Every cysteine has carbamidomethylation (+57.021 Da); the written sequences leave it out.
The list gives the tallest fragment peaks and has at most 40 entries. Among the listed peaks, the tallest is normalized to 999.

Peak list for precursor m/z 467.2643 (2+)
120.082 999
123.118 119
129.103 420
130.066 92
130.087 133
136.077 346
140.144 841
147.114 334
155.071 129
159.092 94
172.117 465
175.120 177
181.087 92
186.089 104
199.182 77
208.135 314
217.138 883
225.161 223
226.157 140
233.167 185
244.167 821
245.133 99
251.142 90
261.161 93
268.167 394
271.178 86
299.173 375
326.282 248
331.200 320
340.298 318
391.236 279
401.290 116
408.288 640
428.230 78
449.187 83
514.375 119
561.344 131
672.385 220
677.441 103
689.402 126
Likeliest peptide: MLQGIFPK
Confidence in the match: 0.99
Molecular formula: C44H72N10O10S
Calculated mass: 932.5154 Da
Precursor mass error: -1.4 ppm
Explained intensity: 43%
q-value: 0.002
Source protein: Dedicator of cytokinesis protein 2 (DOCK2, Q92608)
Position in protein: 54-61
Organism: Homo sapiens
Residues the ladder does not order: M1-L2, G4-I5
Assigned peaks: immonium F (120.082) | a2+ (217.138) | y2+ (244.167) | y1-H2O+ (129.103) | LQG internal (299.173) | y1+ (147.114) | y3+ (391.236) | y2-H2O+ (226.157) | y1-NH3+ (130.087) | y5+ (561.344) | y6+ (689.402) | b2+ (245.133)

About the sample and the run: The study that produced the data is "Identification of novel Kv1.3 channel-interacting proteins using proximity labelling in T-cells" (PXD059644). Taxonomy: Homo sapiens. Proximity-labelling proteomics to find proteins interacting with the Kv1.3 potassium channel in Jurkat T cells. TurboID was fused to the N or C terminus of Kv1.3, or to a C-terminal fusion lacking the PDZ-binding motif, and stably expressed. Biotinylated proteins (streptavidin pull-down) and whole-cell proteomes were compared with untransduced control cells (n=3 per group). Conditions of this sample: strain: Jurkat clone E6-1; material: cells; medium: RPMI-1640 with 10% FBS. Digestion enzyme: trypsin. Instrument of acquisition: Q Exactive. Multiply charged fragments may be listed at their singly charged m/z, since the data were charge-deconvoluted.